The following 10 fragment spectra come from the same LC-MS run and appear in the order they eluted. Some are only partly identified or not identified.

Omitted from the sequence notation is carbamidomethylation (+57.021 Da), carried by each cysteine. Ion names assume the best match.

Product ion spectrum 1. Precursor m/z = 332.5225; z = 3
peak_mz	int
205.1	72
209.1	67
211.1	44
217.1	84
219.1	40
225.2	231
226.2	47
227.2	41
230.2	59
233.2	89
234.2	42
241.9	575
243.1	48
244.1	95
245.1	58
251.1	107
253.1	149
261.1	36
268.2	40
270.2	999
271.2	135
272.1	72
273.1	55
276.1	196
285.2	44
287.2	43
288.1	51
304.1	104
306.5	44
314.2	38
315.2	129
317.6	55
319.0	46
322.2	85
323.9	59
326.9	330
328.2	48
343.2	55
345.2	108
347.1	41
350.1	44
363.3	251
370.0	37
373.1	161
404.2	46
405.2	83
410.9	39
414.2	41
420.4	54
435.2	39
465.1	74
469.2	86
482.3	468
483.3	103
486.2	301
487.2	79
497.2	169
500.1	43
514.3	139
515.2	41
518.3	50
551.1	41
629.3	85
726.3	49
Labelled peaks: -
Putative peptide: not identified

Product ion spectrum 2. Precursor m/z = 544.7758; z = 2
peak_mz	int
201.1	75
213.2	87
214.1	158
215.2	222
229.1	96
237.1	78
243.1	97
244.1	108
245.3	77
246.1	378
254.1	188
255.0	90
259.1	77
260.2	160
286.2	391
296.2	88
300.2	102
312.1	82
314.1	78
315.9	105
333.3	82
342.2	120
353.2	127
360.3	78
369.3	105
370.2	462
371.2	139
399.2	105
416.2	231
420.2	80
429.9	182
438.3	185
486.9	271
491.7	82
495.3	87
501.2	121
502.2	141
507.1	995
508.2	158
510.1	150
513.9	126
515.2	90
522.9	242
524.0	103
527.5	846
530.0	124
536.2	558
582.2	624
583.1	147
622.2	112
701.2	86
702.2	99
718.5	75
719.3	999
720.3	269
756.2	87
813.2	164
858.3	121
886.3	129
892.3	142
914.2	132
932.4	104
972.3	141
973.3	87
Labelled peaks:
333.3 → y3 +GTR
420.2 → y4 +S
507.1 → y5 +S
254.1 → y5++
622.2 → y6 +D
719.3 → y7 +P
360.3 → y7++
438.3 → y8++ +R
495.3 → y9++ +N
214.1 → b2 +VN
370.2 → b3 +R
582.2 → b5 +PD
756.2 → b7 +SS
813.2 → b8 +G
914.2 → b9 +T
259.1 → y2-NH3
245.3 → y5-H2O++
701.2 → y7-H2O
702.2 → y7-NH3
858.3 → y8-NH3
353.2 → b3-NH3
342.2 → a3
536.2 → p-H2O++
371.2 → b3 isotope
508.2 → y5 isotope
583.1 → b5 isotope
720.3 → y7 isotope
Putative peptide: VNRPDSSGTR (99%)
PTMs: none | Calculated mass: 1087.5370 Da | Explained intensity: 52% | From protein: Phosphate-binding protein PstS (pstS, P46338) | Taxon: Bacillus subtilis

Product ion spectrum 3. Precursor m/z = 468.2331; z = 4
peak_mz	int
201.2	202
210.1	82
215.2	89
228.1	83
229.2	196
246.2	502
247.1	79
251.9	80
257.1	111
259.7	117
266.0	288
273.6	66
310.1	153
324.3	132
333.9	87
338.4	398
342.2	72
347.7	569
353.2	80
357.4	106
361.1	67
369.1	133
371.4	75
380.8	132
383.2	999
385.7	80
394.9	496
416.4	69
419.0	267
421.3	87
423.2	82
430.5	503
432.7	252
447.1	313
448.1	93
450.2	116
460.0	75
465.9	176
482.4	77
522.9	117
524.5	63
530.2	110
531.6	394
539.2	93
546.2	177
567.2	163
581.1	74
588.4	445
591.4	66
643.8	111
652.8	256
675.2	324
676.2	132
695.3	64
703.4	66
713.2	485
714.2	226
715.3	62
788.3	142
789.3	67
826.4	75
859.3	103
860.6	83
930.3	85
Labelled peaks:
246.2 → y2 +VK
361.1 → y3 +D
713.2 → y7
357.4 → y7++
826.4 → y8 +I
310.1 → b3 +DGH
447.1 → b4 +H
546.2 → b5 +V
273.6 → b5++
675.2 → b6 +E
338.4 → b6++
788.3 → b7 +L
394.9 → b7++
859.3 → b8 +A
430.5 → b8++
522.9 → b10++ +AN
228.1 → y2-H2O
695.3 → y7-H2O
703.4 → y14-H2O++
465.9 → b9++ or b14+++
448.1 → b4 isotope
676.2 → b6 isotope
714.2 → y7 isotope
789.3 → b7 isotope
Putative peptide: DGHHVELAANIGT(-h2o)PDDVK (55%) / DGHHVELAANIGTPD(-h2o)DVK (25%) / DGHHVELAANIGTPDD(-h2o)VK (5%)
From protein: Phosphoenolpyruvate-protein phosphotransferase (ptsI, P08838) | Taxon: Bacillus subtilis

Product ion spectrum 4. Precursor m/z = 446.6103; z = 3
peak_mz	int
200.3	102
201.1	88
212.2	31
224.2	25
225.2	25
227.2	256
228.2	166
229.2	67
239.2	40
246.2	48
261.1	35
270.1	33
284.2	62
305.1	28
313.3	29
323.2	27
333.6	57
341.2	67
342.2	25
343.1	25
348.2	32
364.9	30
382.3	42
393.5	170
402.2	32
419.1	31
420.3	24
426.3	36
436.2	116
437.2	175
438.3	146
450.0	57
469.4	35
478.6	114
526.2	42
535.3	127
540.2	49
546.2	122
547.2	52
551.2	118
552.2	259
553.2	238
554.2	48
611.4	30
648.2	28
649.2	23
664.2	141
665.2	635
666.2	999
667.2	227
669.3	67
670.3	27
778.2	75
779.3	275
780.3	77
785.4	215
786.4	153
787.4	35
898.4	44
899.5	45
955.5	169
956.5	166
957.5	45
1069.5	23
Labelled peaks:
246.2 → y2 +VK
402.2 → y4 +GV
546.2 → y6 +GS
323.2 → y7++ +V
364.9 → y8++ +T(-h2o)
785.4 → y9 +G
393.5 → y9++
898.4 → y10 +L
955.5 → y11 +G
478.6 → y11++
270.1 → b3 +VGL
535.3 → b6-H2O or y12++
547.2 → y6 isotope
Putative peptide: VGLLGLGT(-h2o)VGSGVVK (90%)
PTMs: dehydration on T8 | Calculated mass: 1336.8078 Da | Explained intensity: 17% | From protein: Homoserine dehydrogenase (hom, P19582) | Taxon: Bacillus subtilis

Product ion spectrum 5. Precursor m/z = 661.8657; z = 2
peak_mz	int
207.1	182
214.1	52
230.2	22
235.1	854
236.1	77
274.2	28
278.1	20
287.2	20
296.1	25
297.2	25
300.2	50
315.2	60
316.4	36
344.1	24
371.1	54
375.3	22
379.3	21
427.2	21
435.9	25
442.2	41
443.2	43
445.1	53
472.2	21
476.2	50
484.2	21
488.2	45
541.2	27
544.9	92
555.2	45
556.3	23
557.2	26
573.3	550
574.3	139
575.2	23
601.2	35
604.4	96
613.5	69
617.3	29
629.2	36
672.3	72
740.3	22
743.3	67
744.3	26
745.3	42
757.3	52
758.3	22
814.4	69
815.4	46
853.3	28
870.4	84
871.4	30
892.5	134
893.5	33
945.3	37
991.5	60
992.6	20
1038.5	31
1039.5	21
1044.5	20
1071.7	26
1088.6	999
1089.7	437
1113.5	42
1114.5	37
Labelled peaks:
274.2 → y2 +VR
375.3 → y3 +T
488.2 → y4 +L
617.3 → y5 +E
745.3 → y6 +Q
892.5 → y7 +F
991.5 → y8 +V
1088.6 → y9 +P
544.9 → y9++
235.1 → b2 +PH
604.4 → y10-H2O++
207.1 → a2
893.5 → y7 isotope
992.6 → y8 isotope
1089.7 → y9 isotope
Putative peptide: PHPVFQELTVR (99%)
PTMs: none | Calculated mass: 1321.7143 Da | Explained intensity: 55% | From protein: Uncharacterized protein YuaE (yuaE, O32078) | Taxon: Bacillus subtilis

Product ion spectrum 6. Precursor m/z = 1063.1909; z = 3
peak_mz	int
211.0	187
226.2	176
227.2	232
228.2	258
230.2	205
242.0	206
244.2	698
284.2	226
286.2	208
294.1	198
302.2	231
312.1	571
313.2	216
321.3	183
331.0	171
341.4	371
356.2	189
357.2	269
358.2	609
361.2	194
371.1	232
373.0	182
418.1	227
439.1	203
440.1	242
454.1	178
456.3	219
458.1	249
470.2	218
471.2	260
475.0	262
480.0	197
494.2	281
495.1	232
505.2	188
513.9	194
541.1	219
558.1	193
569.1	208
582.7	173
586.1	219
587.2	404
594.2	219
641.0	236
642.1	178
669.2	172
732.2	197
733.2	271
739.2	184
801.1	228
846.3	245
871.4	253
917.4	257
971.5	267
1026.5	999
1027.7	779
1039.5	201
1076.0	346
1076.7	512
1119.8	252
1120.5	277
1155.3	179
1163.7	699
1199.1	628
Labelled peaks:
244.2 → y2 +PK
358.2 → y3 +N
586.1 → y5 +LD
1026.5 → y9
513.9 → y9++
971.5 → y17++
1076.0 → y19++ +PI
1119.8 → y20++ +S
1199.1 → y22++ +AS
418.1 → b4
475.0 → b5 +G
226.2 → y2-H2O
227.2 → y2-NH3
458.1 → b5-NH3
846.3 → b9-NH3
Putative peptide: STDNGTTDASSPITVTLDQEKPELTLDNPK (90%)
PTMs: none | Calculated mass: 3186.5416 Da | Explained intensity: 31% | From protein: Bacillopeptidase F (bpr, P16397) | Taxon: Bacillus subtilis

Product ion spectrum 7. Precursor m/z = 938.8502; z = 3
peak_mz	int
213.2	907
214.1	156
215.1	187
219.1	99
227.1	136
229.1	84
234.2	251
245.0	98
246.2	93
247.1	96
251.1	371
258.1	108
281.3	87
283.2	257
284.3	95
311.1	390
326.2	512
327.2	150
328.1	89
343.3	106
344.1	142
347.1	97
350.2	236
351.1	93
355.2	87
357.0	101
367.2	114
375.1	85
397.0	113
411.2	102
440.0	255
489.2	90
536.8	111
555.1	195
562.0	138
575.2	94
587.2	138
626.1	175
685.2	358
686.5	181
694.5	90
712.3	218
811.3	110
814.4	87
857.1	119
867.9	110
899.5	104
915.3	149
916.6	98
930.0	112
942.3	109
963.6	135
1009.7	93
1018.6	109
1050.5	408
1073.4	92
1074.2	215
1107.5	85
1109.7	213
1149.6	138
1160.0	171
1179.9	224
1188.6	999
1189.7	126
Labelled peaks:
375.1 → y3 +VEK
489.2 → y4 +N
685.2 → y6 +PV
343.3 → y6++
899.5 → y15++
963.6 → y16++ +E
1160.0 → y20++
1188.6 → y21++ +G
213.2 → b2 +LV
326.2 → b3 +L
258.1 → y2-H2O
Putative peptide: LVLLGTAGYELVREEIDEKPVNVEK with an M+1 precursor (65%) / LVLLGTAGYELVREEIDEKPVN(deam)VEK (25%)
From protein: Uncharacterized protein YqeB (yqeB, P54447) | Taxon: Bacillus subtilis

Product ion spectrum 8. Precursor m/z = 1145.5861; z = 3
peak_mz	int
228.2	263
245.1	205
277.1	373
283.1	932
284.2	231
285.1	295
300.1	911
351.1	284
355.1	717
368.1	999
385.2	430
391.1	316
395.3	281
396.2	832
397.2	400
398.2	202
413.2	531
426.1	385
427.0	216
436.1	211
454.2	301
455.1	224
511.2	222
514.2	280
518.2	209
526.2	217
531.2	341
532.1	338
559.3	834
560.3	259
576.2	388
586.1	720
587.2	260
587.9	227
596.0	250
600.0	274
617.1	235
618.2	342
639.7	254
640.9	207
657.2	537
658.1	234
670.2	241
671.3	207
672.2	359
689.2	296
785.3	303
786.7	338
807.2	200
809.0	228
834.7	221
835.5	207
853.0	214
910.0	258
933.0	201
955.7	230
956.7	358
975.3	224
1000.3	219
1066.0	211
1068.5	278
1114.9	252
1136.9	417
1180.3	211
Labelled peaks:
245.1 → y4++
586.1 → y5 +P
657.2 → y6 +A
785.3 → y7 +K
1068.5 → y10 +LGL
853.0 → y16++
910.0 → y17++ +N
1114.9 → y20++ +VYF
300.1 → b3 +QGN
413.2 → b4 +I
576.2 → b5 +Y
689.2 → b6 +I
587.2 → y5 isotope
658.1 → y6 isotope
Putative peptide: QGNIYIYPEQVYFNSTLYGDLGLKAPNEVK with an M+1 precursor (85%)
PTMs: none | Calculated mass: 3432.7242 Da | Explained intensity: 25% | From protein: Iron-uptake system-binding protein (feuA, P40409) | Taxon: Bacillus subtilis

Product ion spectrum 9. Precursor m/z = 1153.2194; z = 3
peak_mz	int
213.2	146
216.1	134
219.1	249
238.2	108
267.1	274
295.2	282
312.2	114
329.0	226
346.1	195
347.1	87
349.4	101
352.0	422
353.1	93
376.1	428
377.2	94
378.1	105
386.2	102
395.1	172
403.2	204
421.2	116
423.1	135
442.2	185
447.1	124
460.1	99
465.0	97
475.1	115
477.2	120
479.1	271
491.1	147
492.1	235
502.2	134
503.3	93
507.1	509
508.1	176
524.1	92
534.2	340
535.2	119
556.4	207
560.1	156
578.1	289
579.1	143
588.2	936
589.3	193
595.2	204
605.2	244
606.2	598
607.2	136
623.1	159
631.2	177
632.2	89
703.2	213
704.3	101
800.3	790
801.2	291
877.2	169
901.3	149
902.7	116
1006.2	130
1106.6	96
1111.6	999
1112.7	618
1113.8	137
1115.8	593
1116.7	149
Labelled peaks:
403.2 → y3 +LDR
588.2 → y5 +GK
703.2 → y6 +N(deam)
800.3 → y7 +P
901.3 → y8 +T
1111.6 → y10 +PL
1115.8 → y20++
352.0 → b3 +YMG
423.1 → b4 +A
623.1 → b6 +SL
492.1 → b5-H2O
605.2 → b6-H2O
395.1 → a4
595.2 → a6
353.1 → b3 isotope
589.3 → y5 isotope
704.3 → y6 isotope
801.2 → y7 isotope
1112.7 → y10 isotope
Putative peptide: YMGASLPDYMVPSAFVEMDELPLTPN(deam)GKLDR (85%)
PTMs: deamidation on N26 | Calculated mass: 3456.6292 Da | Explained intensity: 46% | From protein: Dimodular nonribosomal peptide synthase (dhbF, P45745) | Taxon: Bacillus subtilis

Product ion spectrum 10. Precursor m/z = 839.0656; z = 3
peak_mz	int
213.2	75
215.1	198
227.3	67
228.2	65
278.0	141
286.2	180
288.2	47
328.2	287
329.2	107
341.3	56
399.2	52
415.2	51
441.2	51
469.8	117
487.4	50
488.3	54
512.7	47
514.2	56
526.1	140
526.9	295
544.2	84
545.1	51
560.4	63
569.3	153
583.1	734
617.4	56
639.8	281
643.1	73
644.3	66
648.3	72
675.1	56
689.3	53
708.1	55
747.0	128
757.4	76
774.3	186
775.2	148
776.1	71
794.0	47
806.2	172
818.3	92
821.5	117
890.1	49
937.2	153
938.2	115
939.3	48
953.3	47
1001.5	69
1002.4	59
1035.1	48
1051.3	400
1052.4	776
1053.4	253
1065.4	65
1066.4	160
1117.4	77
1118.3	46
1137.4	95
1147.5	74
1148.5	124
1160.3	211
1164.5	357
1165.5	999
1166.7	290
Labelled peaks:
488.3 → y4
648.3 → y5 +C
747.0 → y6 +V
818.3 → y7 +A
1001.5 → y17++
1066.4 → y18++ +E
1160.3 → y20++ +ST
514.2 → b5
643.1 → b6 +E
774.3 → b7 +M
1051.3 → b9 +YN
526.1 → b9++
1164.5 → b10 +I
583.1 → b10++
639.8 → b11++ +I
757.4 → b13++ +VD(na)
1147.5 → b10-NH3
937.2 → b8 or y16++
Putative peptide: VPSTEEMYNIIVDALAVCPTDR with a sodium ion in place of a proton (+21.982 Da); the site is not settled (90%)
From protein: 5-methyltetrahydropteroyltriglutamate--homocysteine methyltransferase (metE, P80877) | Taxon: Bacillus subtilis

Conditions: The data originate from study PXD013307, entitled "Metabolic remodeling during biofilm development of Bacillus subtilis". Organism(s): Bacillus subtilis subsp. subtilis NCIB 3610 = ATCC 6051 = DSM 10. Conditions of this sample: strain: NCIB 3610; material: pellicle biofilm cells; time: 32 h. Digestion of the proteins employed trypsin. Ions fragmented via HCD. The fragment scans are low resolution (about ±0.5 m/z).